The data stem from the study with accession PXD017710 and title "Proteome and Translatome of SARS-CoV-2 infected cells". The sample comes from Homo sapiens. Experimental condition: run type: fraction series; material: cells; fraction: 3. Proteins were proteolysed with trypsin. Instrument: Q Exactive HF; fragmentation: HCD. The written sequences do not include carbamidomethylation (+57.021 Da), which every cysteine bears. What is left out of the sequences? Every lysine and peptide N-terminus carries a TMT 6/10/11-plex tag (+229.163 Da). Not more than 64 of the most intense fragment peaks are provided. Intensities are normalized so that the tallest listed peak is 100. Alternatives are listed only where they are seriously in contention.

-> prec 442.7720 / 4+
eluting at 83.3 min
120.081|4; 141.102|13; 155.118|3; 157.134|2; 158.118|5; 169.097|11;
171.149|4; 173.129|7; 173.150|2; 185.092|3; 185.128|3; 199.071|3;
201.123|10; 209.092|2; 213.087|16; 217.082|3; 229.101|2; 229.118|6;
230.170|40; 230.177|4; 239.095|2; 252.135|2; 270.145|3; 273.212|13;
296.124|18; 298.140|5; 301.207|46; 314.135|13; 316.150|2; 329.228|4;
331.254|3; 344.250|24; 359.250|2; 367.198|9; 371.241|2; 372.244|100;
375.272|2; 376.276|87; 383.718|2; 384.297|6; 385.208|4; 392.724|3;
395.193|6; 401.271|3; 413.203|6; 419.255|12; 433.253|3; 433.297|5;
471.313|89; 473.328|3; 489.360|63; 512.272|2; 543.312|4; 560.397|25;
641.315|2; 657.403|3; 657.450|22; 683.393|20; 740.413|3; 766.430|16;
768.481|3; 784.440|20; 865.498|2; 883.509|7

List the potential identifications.
AAVPDTVVEPALK - 99%

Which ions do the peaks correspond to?
y1 376.276; y2 489.360; y3 560.397; y4 657.450; y4 2+ 329.228; b1 301.207; b2 372.244; b3 471.313; b5 683.393; b6 784.440; b7 883.509; y1-NH3 359.250; y5-H2O 768.481; b6-H2O 766.430; b7-H2O 865.498; a1 273.212; a2 344.250; int(PA-CO) 141.102; int(AL-CO) 157.134; int(PA) 169.097; int(TV-CO) 173.129; int(PD-CO) 185.092; int(AL) 185.128; int(DT-H2O) 199.071; int(TV) 201.123; int(PD) 213.087; int(DT) 217.082; int(VE) 229.118; int(PDT-H2O) 296.124; int(EPA) 298.140; int(PDT) 314.135; int(DTV) 316.150; int(VPDT) 413.203; int(PDTVV) 512.272; int(PDTVVE) 641.315; cleaved tag 230.170

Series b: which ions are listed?
b1, b2, b3, b5, b6 and b7.

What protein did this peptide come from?
Villin-1 (VIL1, P09327), residues 238 to 250.

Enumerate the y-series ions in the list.
y1, y2, y3 and y4.